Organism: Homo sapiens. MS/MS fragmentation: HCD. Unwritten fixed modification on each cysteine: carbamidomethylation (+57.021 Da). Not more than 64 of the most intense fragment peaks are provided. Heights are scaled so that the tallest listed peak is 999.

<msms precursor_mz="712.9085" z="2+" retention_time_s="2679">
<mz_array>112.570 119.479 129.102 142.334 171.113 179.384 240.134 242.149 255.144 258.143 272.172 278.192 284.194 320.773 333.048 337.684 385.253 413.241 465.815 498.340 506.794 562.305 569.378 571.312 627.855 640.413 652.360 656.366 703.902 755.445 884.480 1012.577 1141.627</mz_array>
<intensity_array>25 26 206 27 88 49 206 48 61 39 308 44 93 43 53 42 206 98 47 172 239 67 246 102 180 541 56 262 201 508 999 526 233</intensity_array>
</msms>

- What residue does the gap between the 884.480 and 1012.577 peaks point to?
  Peak-to-peak difference 128.097; matches lysine (K), residue mass 128.095.

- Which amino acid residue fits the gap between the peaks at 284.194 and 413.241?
  A difference of 129.047 is observed; it matches glutamate (E), residue mass 129.043.

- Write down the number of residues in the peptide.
  Residues: 13.

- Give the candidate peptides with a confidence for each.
  #1 LGLEKEDAALLPR, 99%

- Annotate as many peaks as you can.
  272.172: y(2); 385.253: y(3); 498.340: y(4); 569.378: y(5); 640.413: y(6); 755.445: y(7); 884.480: y(8); 1012.577: y(9); 506.794: y(9)++; 1141.627: y(10); 571.312: y(10)++; 627.855: y(11)++; 656.366: y(12)++; 171.113: b(2); 284.194: b(3); 413.241: b(4); 255.144: y(2)-NH3; 562.305: y(10)-H2O++; 652.360: b(6)-H2O; 703.902: precursor-H2O++; 240.134: EK-H2O internal; 258.143: EK internal

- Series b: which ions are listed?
  b2, b3 and b4.

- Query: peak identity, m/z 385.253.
  The annotation at m/z 385.253 is y(3), which stands for the last 3 residues (LPR), charge 1+.